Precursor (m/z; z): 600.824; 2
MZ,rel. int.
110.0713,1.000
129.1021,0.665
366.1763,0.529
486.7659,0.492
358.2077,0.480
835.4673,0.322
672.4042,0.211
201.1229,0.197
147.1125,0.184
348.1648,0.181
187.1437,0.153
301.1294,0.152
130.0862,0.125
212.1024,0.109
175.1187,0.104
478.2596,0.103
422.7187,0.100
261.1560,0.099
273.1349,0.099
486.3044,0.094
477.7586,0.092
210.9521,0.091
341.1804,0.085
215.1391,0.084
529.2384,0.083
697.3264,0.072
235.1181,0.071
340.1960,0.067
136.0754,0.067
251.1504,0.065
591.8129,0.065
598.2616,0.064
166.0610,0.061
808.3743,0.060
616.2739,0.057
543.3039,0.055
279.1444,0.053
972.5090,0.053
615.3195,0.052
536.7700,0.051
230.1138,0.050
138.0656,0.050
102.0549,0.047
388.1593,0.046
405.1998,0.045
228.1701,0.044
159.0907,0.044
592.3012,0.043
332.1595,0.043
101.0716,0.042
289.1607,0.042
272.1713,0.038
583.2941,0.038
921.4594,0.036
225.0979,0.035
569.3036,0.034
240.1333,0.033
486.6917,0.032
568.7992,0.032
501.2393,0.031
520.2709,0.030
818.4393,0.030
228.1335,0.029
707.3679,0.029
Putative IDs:
* DIHYSVKPNK, 99%
Formula: C54H85N15O16; Calculated mass: 1199.6299 Da; Bonds covered: 9 of 9; Protein's organism: Mus musculus; Precursor neutral mass: 1199.633 Da
Assigned peaks:
m/z 110.0713: immonium H
m/z 129.1021: y(1)-H2O
m/z 130.0862: y(1)-NH3
m/z 136.0754: immonium Y
m/z 147.1125: y(1)
m/z 201.1229: a(2)
m/z 212.1024: int. PN
m/z 228.1701: int. VK
m/z 251.1504: int. IH
m/z 261.1560: y(2)
m/z 273.1349: int. HY-CO
m/z 301.1294: int. HY
m/z 340.1960: y(3)-H2O
m/z 341.1804: y(3)-NH3
m/z 348.1648: b(3)-H2O
m/z 358.2077: y(3)
m/z 366.1763: b(3)
m/z 388.1593: int. HYS
m/z 477.7586: y(8)-H2O^2
m/z 478.2596: y(8)-NH3^2
m/z 486.3044: y(4)
m/z 486.7659: y(8)^2
m/z 529.2384: b(4)
m/z 543.3039: y(9)^2
m/z 591.8129: parent-H2O^2
m/z 592.3012: parent-NH3^2
m/z 598.2616: b(5)-H2O
m/z 616.2739: b(5)
m/z 672.4042: y(6)
m/z 697.3264: b(6)-H2O
m/z 818.4393: y(7)-NH3
m/z 835.4673: y(7)

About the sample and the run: The sample material stems from Mus musculus. enzyme=trypsin. Instrument for these spectra: Q Exactive HF.